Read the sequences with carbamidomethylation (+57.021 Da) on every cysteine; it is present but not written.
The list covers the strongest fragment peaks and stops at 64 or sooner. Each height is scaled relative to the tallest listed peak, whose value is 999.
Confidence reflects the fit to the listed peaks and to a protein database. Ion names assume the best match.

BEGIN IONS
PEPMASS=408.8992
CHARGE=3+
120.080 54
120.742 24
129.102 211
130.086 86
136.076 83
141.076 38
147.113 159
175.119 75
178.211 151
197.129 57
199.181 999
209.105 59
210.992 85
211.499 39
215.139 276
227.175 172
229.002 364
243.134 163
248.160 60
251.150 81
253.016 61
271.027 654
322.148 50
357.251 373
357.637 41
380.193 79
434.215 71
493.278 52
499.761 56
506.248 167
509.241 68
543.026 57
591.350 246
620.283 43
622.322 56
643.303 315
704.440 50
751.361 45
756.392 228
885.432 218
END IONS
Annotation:
147.113 → y1
248.160 → y2
506.248 → y4
643.303 → y5
756.392 → y6
885.432 → y7
499.761 → y8++
227.175 → b2
129.102 → y1-H2O
130.086 → y1-NH3
434.215 → y7-H2O++
199.181 → a2
215.139 → internal-LE-CO
243.134 → internal-LE
251.150 → internal-LH
380.193 → internal-ELH
493.278 → internal-LELH
Top candidate: LILELHEETK - firm, 99%
Chemical formula: C55H93N13O18
Calculated monoisotopic mass: 1223.6762 Da
Matched intensity: 55%
From protein: Dysbindin domain-containing protein 1 (LOC113494257, A0A7E5VJ46)
Protein positions: 84-93
Protein's organism: Trichoplusia ni
Observed mass: 1223.676 Da
Order taken from the database: none

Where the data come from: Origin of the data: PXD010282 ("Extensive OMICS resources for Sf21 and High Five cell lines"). Species listed for the study: Spodoptera frugiperda and Trichoplusia ni. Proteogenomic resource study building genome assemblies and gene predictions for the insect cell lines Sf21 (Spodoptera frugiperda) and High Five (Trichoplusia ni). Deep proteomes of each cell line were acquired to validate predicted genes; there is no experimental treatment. The sample: strain: High Five; material: cells; extract: tryptic peptides, high pH reversed-phase prefractionated; method: MaxQuant Andromeda peak list, HCD FTMS. Enzyme used for proteolysis: trypsin. Note that fragments of known charge are reported as if singly charged.